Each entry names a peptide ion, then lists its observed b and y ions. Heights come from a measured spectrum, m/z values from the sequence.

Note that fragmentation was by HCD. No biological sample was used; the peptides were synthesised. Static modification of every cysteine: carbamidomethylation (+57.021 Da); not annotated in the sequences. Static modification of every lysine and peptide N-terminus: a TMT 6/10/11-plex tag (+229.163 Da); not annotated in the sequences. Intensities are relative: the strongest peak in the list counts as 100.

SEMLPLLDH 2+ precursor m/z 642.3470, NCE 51
156.077 52 y1
271.104 12 y2
317.202 17 b1
384.188 1 y3
446.245 100 b2
577.285 74 b3
690.369 24 b4
787.422 1 b5

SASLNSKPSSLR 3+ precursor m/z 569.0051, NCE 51
175.119 100 y1
280.164 1 y5 2+
288.203 11 y2
317.202 41 b1
375.235 8 y3
388.239 40 b2
458.793 2 y6 2+
462.267 10 y4
475.271 78 b3
502.309 1 y7 2+
559.320 44 y5
573.848 8 b7 2+
588.355 24 b4
702.398 26 b5
789.430 14 b6
1003.610 3 y7
1117.653 3 y8
1317.769 1 y10

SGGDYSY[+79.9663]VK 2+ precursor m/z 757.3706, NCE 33
317.202 24 b1
374.224 11 b2
376.276 62 y1
431.245 8 b3
475.344 14 y2
546.272 100 b4
709.335 16 b5
718.374 10 y3
796.367 10 b6
805.406 16 y4
968.469 55 y5
1039.397 10 b7
1083.496 5 y6
1138.466 15 b8
1140.518 6 y7
1197.539 12 y8

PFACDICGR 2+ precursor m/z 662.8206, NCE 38
175.119 36 y1
232.140 13 y2
327.223 2 b1
392.171 11 y3
474.291 28 b2
505.255 100 y4
545.328 22 b3
620.282 7 y5
705.359 8 b4
780.313 9 y6
820.386 84 b5
851.350 13 y7
933.470 12 b6
998.418 8 y8
1093.501 5 b7

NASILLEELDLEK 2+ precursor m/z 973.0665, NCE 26
344.213 24 b1
376.276 72 y1
415.250 36 b2
502.282 29 b3
505.318 25 y2
615.366 62 b4
618.402 100 y3
728.450 61 b5
733.429 30 y4
841.534 45 b6
846.513 28 y5
970.577 37 b7
975.556 35 y6
1099.620 26 b8
1104.599 43 y7
1212.704 16 b9
1217.683 39 y8
1327.731 60 b10
1330.767 39 y9
1440.815 11 b11
1443.851 11 y10
1530.883 18 y11
1569.857 23 b12

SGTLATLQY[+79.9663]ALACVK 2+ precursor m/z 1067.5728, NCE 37
317.202 20 b1
374.224 18 b2
376.276 100 y1
475.271 46 b3
475.344 32 y2
588.355 56 b4
635.375 46 y3
659.393 62 b5
706.412 48 y4
760.440 46 b6
819.496 29 y5
873.524 23 b7
890.533 30 y6
1001.583 31 b8
1133.563 9 y7
1244.613 23 b9
1315.650 7 b10
1374.705 8 y9
1475.753 12 y10
1546.790 7 y11

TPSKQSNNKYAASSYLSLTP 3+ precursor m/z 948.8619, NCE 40
116.071 100 y1
217.118 64 y2
331.218 85 b1
436.784 9 b4 2+
500.813 12 b5 2+
544.329 7 b6 2+
601.351 8 b7 2+
658.372 8 b8 2+
837.001 21 b9 2+
872.561 8 b4
918.533 28 b10 2+
954.051 28 b11 2+
989.570 32 b12 2+
1033.086 33 b13 2+
1076.602 28 b14 2+
1158.134 28 b15 2+
1214.676 12 b16 2+